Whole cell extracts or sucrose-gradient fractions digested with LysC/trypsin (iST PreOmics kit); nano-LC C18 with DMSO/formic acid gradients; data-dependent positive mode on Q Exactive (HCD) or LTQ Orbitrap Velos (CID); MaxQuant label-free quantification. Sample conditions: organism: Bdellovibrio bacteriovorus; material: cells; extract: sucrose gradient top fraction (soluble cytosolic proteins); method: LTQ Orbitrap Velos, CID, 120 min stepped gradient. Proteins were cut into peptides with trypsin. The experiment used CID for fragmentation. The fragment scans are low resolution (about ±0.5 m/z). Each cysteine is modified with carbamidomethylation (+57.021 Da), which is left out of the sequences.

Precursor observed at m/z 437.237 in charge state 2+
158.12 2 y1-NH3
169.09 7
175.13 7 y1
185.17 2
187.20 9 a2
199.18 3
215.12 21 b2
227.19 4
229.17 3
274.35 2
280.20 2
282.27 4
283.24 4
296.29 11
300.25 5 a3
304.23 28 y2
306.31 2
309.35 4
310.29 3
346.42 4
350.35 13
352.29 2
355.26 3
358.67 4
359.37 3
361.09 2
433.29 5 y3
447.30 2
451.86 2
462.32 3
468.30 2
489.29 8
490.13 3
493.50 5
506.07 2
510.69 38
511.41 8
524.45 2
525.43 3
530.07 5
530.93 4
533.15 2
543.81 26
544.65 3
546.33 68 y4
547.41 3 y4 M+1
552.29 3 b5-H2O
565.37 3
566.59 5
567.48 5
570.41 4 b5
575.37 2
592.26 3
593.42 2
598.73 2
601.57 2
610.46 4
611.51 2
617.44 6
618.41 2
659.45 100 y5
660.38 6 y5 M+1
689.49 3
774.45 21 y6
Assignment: VDLLEER
Est. probability: 90%
Close rivals: VDIIEER, 10%
These differ only by I and L, which have the same mass.
Calculated monoisotopic mass: 872.4603 Da | Explained intensity: 54% | Observed mass: 872.459 Da